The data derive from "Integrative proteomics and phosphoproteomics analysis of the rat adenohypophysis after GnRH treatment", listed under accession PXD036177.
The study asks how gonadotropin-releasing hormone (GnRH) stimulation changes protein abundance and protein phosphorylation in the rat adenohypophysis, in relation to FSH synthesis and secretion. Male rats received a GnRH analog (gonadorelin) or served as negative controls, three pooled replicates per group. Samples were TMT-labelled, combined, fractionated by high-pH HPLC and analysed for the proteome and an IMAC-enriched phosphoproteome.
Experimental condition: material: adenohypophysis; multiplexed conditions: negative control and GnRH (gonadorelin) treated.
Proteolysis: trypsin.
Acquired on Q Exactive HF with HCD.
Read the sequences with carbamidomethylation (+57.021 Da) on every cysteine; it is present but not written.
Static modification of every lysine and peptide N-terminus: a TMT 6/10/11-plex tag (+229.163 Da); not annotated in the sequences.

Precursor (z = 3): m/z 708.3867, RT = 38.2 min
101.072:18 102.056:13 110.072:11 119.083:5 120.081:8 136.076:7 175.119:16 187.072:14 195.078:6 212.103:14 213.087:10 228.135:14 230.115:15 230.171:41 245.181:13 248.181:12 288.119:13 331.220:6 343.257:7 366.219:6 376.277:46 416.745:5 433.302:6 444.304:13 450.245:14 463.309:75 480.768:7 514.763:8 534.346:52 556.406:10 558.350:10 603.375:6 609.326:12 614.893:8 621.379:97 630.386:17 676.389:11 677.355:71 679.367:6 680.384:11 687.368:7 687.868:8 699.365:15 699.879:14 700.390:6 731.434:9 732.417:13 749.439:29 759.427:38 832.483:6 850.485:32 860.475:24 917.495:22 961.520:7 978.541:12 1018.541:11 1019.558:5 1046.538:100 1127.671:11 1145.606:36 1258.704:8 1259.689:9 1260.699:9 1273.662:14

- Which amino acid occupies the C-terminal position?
  K, lysine.

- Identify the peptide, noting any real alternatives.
  1. TLWETGEVQTQSASK - 99%

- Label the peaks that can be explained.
  1046.538,b7
621.379,y4
463.309,y2
534.346,y3
376.277,y1
230.171,cleaved tag
759.427,b4
1145.606,b8
850.485,y6
749.439,y5
860.475,b5
917.495,b6
101.072,imm Q
630.386,b3
230.115,internal QT
212.103,internal QT-H2O
228.135,internal VQ
1273.662,b9
187.072,internal GE
102.056,imm E
444.304,b2
732.417,y5-NH3
288.119,internal ETG
978.541,y7
1018.541,a7
731.434,a4
480.768,y7-H2O(2+)
961.520,y7-NH3
832.483,a5
331.220,b1
366.219,y5-H2O(2+)
416.745,y6-H2O(2+)